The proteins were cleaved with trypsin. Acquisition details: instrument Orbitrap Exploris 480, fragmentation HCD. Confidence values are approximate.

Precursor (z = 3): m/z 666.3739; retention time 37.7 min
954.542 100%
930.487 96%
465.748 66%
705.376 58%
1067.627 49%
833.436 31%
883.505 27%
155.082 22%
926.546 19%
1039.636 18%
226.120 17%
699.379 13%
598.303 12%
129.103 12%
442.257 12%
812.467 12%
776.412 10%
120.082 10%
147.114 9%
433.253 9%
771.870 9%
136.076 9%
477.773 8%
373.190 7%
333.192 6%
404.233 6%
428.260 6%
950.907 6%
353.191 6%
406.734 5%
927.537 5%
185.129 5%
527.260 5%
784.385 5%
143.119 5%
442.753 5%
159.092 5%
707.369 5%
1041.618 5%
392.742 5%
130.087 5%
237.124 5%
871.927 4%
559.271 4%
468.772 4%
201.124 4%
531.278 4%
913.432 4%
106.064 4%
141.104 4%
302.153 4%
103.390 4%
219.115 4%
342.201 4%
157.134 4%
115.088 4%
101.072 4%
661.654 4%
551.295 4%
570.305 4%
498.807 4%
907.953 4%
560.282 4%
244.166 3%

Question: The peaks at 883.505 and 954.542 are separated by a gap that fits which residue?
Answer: Gap 71.037: alanine (A), residue mass 71.037.

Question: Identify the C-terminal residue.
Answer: Lysine (K).

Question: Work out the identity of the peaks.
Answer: 147.114 y1 | 333.192 y2 | 404.233 y3 | 551.295 y4 | 705.376 y6 | 353.191 y6++ | 776.412 y7 | 833.436 y8 | 930.487 y9 | 465.748 y9++ | 201.124 b2 | 699.379 b6 | 812.467 b7 | 406.734 b7++ | 883.505 b8 | 442.257 b8++ | 954.542 b9 | 477.773 b9++ | 1067.627 b10 | 129.103 y1-H2O | 130.087 y1-NH3 | 433.253 b8-H2O++ | 468.772 b9-H2O++ | 926.546 a9 | 1039.636 a10 | 155.082 int. PG | 157.134 int. LA-CO | 185.129 int. LA | 219.115 int. FA | 226.120 int. PGA | 302.153 int. PGF | 342.201 int. LDL | 373.190 int. APGF | 527.260 int. PGAPGF | 559.271 int. PGFAW | 120.082 Imm-F | 159.092 Imm-W

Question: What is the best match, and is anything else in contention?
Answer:
1. TVNRLDLAALPGAPGFAWK (99%)

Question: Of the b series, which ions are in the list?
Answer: b2, b6, b7, b8, b9 and b10.

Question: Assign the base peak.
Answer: The peak at m/z 954.542 is the ion b9, which here means the first 9 residues (TVNRLDLAA), charge 1+.